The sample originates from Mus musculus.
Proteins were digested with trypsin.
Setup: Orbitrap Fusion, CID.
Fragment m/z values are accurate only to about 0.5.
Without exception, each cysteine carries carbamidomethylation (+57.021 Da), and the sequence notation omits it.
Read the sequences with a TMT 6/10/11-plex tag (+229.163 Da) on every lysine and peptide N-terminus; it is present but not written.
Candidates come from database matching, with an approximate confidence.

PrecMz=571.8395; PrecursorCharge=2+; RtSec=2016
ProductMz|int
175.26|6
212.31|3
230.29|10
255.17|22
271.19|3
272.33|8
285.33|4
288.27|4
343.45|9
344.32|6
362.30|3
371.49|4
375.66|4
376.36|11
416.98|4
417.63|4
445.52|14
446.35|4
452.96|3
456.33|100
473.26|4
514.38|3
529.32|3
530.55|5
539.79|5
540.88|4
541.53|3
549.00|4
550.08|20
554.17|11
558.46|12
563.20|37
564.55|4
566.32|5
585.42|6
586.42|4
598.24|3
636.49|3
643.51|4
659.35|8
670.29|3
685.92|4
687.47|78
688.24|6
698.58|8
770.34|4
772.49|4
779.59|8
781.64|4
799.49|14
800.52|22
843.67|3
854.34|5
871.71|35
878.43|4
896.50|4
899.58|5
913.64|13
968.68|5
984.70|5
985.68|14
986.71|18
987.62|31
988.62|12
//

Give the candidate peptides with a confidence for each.
- NTIEIAPR	99%

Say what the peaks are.
175.26 -> y1+, 255.17 -> y2-NH3+, 272.33 -> y2+, 343.45 -> y3+, 445.52 -> b2+, 446.35 -> b2+ isotope, 456.33 -> y4+, 530.55 -> a3+, 541.53 -> b3-NH3+, 558.46 -> b3+, 563.20 -> precursor-H2O++, 585.42 -> y5+, 687.47 -> b4+, 698.58 -> y6+, 781.64 -> y7-H2O+, 799.49 -> y7+, 800.52 -> b5+, 871.71 -> b6+, 968.68 -> b7+

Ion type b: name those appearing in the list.
b2, b3, b4, b5, b6 and b7.

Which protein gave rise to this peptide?
Large ribosomal subunit protein bL21m (Mrpl21, Q9D1N9), residues 200 to 207.